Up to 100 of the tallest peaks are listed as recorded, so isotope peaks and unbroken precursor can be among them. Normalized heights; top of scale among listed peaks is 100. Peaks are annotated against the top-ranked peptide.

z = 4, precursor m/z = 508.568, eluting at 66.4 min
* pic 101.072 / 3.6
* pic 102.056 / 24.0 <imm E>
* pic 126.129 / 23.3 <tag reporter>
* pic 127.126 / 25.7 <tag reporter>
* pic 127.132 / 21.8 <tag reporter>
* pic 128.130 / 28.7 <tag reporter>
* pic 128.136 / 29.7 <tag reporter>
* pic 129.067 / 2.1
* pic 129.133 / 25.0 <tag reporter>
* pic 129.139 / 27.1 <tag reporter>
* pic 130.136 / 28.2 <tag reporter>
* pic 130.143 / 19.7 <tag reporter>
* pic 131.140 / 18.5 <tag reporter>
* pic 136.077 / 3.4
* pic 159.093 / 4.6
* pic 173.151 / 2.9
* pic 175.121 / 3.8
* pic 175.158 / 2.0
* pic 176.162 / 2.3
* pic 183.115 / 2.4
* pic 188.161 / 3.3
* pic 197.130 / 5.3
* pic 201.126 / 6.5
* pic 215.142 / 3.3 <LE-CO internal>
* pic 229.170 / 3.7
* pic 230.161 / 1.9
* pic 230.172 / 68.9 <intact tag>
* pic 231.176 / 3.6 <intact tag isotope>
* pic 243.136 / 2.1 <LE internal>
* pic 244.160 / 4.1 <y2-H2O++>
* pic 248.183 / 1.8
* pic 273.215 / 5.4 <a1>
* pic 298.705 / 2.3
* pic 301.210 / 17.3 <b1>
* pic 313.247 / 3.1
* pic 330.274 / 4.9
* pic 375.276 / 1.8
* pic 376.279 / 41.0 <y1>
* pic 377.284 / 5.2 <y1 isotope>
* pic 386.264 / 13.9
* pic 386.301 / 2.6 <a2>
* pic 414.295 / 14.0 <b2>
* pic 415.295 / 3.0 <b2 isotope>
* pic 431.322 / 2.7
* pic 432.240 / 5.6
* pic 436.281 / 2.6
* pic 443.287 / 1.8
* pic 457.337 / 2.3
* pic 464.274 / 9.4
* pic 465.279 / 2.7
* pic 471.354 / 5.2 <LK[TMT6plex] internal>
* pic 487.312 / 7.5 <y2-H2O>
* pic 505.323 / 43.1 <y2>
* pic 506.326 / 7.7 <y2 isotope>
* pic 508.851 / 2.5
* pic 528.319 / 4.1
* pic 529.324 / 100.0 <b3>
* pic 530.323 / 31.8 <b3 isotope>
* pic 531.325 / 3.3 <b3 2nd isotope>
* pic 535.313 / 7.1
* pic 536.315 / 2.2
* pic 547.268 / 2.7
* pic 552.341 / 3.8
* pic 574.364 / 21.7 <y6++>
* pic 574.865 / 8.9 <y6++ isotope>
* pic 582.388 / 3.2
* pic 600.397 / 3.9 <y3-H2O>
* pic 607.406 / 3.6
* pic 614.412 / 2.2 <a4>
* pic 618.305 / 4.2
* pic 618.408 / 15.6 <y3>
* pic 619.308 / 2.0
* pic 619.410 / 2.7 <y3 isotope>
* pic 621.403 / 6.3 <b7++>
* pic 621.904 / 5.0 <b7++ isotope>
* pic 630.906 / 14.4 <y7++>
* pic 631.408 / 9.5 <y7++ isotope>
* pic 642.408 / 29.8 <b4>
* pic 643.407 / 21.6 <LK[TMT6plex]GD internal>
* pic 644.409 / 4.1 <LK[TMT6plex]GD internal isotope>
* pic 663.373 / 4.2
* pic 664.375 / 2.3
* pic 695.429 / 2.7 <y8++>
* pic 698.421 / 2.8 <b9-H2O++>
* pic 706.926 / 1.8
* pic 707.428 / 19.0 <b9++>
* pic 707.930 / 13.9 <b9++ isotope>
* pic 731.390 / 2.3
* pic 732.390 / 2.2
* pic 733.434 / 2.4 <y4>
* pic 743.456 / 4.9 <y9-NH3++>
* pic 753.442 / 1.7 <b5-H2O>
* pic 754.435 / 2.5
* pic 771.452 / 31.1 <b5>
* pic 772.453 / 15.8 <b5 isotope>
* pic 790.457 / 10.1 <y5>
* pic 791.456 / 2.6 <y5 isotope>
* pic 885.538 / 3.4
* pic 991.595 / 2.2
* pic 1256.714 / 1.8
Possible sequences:
- [TMT6plex]-ALDLELK[TMT6plex]GDIEK[TMT6plex]: very strong
PTMs: a TMT 6/10/11-plex tag on the N-terminus, a TMT 6/10/11-plex tag on K7 and a TMT 6/10/11-plex tag on K12; Elemental formula: C83[13C]12H162N17[15N]3O27; Monoisotopic mass: 2030.2232 Da; Explained intensity: 85%; Bond coverage: 11 of 11

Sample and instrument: Experimental condition: organism: Mus musculus; material: skin; treatment: vehicle (propylene glycol, ethanol, water); time: 1 week; fraction: 4. Proteolytic enzyme: trypsin. MS2 spectra: HCD, acquired on Q Exactive.